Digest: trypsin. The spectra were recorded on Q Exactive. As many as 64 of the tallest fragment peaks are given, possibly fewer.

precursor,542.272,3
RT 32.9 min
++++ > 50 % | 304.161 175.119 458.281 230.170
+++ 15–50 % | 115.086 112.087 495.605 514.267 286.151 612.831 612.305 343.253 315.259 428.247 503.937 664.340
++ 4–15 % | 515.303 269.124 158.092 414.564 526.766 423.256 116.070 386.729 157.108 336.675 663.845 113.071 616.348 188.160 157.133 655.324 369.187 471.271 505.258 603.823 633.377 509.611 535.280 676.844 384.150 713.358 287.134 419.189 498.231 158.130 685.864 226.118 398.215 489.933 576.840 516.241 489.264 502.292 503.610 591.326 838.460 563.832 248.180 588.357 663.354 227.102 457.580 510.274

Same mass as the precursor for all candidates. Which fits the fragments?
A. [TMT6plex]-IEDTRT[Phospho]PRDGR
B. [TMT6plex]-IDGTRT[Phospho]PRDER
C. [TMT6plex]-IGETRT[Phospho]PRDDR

B, i.e. [TMT6plex]-IDGTRT[Phospho]PRDER. Matches among the b and y ions: 2 for A, 9 for B and 3 for C.

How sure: 0.99
Identified fragments: y2 = 304.161, y1 = 175.119, b2 = 458.281, intact tag = 230.170, immonium R-NH3 = 112.087, y2-H2O = 286.151, b1 = 343.253, a1 = 315.259, b6-H3PO4²⁺ = 428.247, b3 = 515.303, y1-NH3 = 158.092, b5²⁺ = 386.729, y1-H2O = 157.108, y5²⁺ = 336.675, b4 = 616.348, internal-PRD = 369.187, precursor-H3PO4³⁺ = 509.611, y9-H3PO4²⁺ = 535.280, y2-NH3 = 287.134, y3 = 419.189, internal-PRDE = 498.231, a4 = 588.357